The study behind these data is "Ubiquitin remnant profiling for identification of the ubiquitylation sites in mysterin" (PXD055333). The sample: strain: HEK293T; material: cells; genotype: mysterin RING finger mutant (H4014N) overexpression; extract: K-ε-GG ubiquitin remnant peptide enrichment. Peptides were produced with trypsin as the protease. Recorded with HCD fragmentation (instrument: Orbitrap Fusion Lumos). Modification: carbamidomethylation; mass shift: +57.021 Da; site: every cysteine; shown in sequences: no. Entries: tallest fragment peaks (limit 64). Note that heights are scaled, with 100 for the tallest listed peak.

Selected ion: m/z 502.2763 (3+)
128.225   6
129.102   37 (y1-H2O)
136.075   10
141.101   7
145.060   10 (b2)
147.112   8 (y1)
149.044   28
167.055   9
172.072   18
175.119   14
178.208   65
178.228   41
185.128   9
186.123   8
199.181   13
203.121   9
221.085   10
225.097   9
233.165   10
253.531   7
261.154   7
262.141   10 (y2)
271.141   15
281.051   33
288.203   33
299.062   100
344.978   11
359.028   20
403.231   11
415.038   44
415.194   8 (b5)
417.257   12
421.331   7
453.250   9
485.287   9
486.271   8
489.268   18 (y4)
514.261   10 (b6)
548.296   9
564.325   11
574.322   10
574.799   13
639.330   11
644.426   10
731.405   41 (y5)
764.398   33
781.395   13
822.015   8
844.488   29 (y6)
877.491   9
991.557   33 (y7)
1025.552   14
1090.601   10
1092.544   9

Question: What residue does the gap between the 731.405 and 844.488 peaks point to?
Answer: Between the peaks lies a gap of 113.083, matching leucine or isoleucine (L/I), for which the residue mass is 113.084.

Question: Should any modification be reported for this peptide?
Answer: Yes, modified as follows: a diglycine remnant of ubiquitin on K9.

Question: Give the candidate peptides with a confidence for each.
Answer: SGVGNVFIK[+114.0429]NLDK
Est. probability: 99%
Other contenders: none in contention

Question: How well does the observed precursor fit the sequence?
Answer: Against the calculated m/z of 502.2755, the error is +1.7 ppm.

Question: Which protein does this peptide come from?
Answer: Polyadenylate-binding protein 4 (PABPC4, Q13310), residues 96 to 108.

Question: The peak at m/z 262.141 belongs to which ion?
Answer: The ion y2 accounts for m/z 262.141: the last 2 residues (DK), charge 1+.